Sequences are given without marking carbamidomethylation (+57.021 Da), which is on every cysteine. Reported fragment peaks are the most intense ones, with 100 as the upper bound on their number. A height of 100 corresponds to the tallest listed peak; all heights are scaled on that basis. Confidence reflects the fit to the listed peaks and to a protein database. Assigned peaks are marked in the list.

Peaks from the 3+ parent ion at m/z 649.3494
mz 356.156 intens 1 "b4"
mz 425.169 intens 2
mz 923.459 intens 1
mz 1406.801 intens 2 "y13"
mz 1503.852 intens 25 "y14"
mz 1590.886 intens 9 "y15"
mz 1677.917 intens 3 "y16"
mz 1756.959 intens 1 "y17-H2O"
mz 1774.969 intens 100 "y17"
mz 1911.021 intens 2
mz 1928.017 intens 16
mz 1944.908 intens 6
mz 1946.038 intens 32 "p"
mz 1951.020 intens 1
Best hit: GNPSSPPVVDTAHGK[+86.0368]VLGK [0.40]

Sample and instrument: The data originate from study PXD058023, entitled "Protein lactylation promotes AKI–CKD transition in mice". This sample is of Mus musculus origin. Recorded for this sample: material: kidney. Digested with trypsin. Data acquired on timsTOF Pro. Multiply charged fragments may be listed at their singly charged m/z, since the data were charge-deconvoluted.